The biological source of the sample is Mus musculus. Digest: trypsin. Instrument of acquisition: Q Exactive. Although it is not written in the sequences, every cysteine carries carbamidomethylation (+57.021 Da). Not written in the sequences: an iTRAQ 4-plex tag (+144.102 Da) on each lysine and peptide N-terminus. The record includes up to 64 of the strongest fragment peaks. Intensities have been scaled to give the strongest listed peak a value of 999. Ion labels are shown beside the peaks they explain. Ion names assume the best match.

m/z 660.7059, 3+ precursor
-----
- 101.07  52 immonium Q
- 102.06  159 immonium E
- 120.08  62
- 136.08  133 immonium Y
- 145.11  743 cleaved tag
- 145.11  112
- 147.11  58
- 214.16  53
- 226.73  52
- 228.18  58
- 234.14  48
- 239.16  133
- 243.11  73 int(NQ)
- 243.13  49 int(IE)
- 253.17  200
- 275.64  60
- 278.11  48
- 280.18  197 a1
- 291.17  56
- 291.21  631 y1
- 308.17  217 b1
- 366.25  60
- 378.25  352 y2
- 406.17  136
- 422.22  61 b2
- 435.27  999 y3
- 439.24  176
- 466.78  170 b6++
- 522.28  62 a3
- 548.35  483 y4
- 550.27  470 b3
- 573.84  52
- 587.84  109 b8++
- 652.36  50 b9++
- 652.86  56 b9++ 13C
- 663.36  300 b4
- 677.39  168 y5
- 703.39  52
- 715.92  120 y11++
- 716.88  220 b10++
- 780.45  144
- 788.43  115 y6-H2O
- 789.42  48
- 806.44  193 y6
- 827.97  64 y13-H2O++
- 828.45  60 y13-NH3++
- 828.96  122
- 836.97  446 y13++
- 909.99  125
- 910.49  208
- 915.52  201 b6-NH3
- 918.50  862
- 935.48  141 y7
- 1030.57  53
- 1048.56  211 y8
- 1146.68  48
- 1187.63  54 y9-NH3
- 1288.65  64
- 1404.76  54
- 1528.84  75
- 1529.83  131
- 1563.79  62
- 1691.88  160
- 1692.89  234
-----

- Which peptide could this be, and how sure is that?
  YNQILRIEEELGSK (prob. 99%)

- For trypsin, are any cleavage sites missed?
  After R6; 1 in total.

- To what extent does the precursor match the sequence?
  +1.4 ppm, based on a calculated m/z of 660.7050.